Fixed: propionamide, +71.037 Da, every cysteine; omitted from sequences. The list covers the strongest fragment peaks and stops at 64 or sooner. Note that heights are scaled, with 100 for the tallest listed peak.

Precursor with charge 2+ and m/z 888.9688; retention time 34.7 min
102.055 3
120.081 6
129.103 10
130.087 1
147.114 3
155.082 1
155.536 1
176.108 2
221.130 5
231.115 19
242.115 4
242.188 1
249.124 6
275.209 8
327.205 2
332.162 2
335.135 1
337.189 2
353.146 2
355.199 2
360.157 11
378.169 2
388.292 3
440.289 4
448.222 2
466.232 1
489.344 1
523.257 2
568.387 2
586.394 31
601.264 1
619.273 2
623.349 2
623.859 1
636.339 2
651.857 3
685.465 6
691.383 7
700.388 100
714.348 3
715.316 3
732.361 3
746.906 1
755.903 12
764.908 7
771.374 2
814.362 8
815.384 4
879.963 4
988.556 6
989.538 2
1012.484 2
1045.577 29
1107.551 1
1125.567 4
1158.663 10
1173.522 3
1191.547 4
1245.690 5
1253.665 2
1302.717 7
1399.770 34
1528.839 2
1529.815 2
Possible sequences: {"FTEPGSLGCEVPTLKK": "99%"}
PTMs: only the fixed ones | Elemental formula: C79H129N19O25S | Precursor error: +5.8 ppm | Backbone bonds with an ion: 13 of 15 | Protein match: Dissimilatory adenylylsulfate reductase beta subunit (SAMN02745219_03057, A0A1M6L4Y0) | Position in protein: 131-146 | Observed mass: 1775.923 Da | Cleavage: one end was not made by the enzyme | Stretches of unproven order: F1-T2, C9-E10
Explained peaks: 147.114 (y1 +K); 275.209 (y2 +K); 388.292 (y3 +L); 489.344 (y4 +T); 586.394 (y5 +P); 685.465 (y6 +V); 988.556 (y8 +CE); 1045.577 (y9 +G); 1158.663 (y10 +L); 1245.690 (y11 +S); 623.349 (y11(2+)); 1302.717 (y12 +G); 651.857 (y12(2+)); 1399.770 (y13 +P); 700.388 (y13(2+)); 764.908 (y14(2+) +E); 249.124 (b2 +FT); 378.169 (b3 +E); 619.273 (b6 +PGS); 732.361 (b7 +L); 1191.547 (b11); 129.103 (y1-H2O); 130.087 (y1-NH3); 568.387 (y5-H2O); 691.383 (y13-H2O(2+)); 755.903 (y14-H2O(2+)); 231.115 (b2-H2O); 360.157 (b3-H2O); 601.264 (b6-H2O); 714.348 (b7-H2O); 771.374 (b8-H2O); 1173.522 (b11-H2O); 221.130 (a2); 879.963 (p-H2O(2+)); 155.082 (int PG); 242.115 (int PGS); 242.188 (int LK); 355.199 (int PGSL); 440.289 (int PTLK); 102.055 (Imm-E); 120.081 (Imm-F)

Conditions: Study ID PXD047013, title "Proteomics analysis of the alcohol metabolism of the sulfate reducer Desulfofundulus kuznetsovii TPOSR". The sample material stems from Desulfofundulus sp. TPOSR. The digestion used trypsin. Recorded with HCD fragmentation (instrument: Orbitrap Exploris 480).